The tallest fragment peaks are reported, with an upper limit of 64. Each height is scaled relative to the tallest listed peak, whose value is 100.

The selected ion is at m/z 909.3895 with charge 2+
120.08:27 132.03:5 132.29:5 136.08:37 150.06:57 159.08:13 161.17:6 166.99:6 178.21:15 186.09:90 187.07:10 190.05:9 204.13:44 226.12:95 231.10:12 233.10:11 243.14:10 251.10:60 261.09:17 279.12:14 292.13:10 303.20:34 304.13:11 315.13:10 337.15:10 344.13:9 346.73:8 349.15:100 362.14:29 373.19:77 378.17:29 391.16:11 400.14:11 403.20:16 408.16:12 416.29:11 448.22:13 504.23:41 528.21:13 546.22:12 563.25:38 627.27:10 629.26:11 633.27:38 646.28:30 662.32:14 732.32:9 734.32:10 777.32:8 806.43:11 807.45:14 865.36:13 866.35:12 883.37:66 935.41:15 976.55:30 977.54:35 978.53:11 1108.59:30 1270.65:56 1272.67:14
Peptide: ANYVDVSGEPQFMETM 0.99
Mods: none; Formula: C78H116N18O28S2; Calculated monoisotopic mass: 1816.7648 Da; Precursor mass error: -0.2 ppm; Cleavages seen: 8 of 15; Protein: Saccharopine dehydrogenase-like oxidoreductase (LOC113496382, A0A7E5VSQ4); Peptide ends: one end was not made by the enzyme; Residues whose order the peaks leave open: A1-N2, S7-E9, P10-E14
Peak labels: 120.08 -> Imm-F; 136.08 -> Imm-Y; 150.06 -> y1; 159.08 -> internal GE-CO; 186.09 -> b2; 187.07 -> internal GE; 226.12 -> internal PQ; 231.10 -> internal ET; 233.10 -> y2-H2O; 251.10 -> y2; 261.09 -> internal ME; 279.12 -> internal FM; 349.15 -> b3; 362.14 -> y3-H2O; 373.19 -> internal PQF; 378.17 -> internal YVD; 408.16 -> internal FME; 448.22 -> b4; 546.22 -> b5-NH3; 563.25 -> b5; 633.27 -> internal PQFME; 662.32 -> b6; 732.32 -> b7-NH3; 734.32 -> internal PQFMET; 865.36 -> y7-H2O; 866.35 -> y7-NH3; 883.37 -> y7; 935.41 -> b9

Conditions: Organisms in this study: Spodoptera frugiperda and Trichoplusia ni. Conditions of this sample: strain: High Five; material: cells; extract: tryptic peptides, high pH reversed-phase prefractionated; method: MaxQuant Andromeda peak list, HCD FTMS. Proteins were proteolysed with trypsin. Multiply charged fragments may be listed at their singly charged m/z, since the data were charge-deconvoluted.